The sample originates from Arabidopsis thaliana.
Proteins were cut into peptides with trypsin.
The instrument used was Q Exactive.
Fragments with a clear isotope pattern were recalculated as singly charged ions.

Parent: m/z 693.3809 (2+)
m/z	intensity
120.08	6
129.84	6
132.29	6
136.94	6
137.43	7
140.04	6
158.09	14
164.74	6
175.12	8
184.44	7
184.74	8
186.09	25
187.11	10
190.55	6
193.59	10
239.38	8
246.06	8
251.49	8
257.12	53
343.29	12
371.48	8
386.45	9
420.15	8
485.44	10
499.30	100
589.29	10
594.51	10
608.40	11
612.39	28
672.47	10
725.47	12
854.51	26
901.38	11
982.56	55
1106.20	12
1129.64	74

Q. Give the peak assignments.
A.
y1 +R: 175.12
y4 +PQV: 499.30
y5 +L: 612.39
y6 +I: 725.47
y7 +E: 854.51
y8 +Q: 982.56
y9 +F: 1129.64
b2 +NA: 186.09
b3 +A: 257.12
a2: 158.09
F immonium: 120.08

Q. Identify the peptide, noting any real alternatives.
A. NAAFQEILPQVR
Confidence: 99%
Could also be: n/a

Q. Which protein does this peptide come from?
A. Phosphatidylinositol 4-kinase alpha 1 (PI4KA1, Q9SXA1), residues 1650 to 1661 (shared; other genes: 4).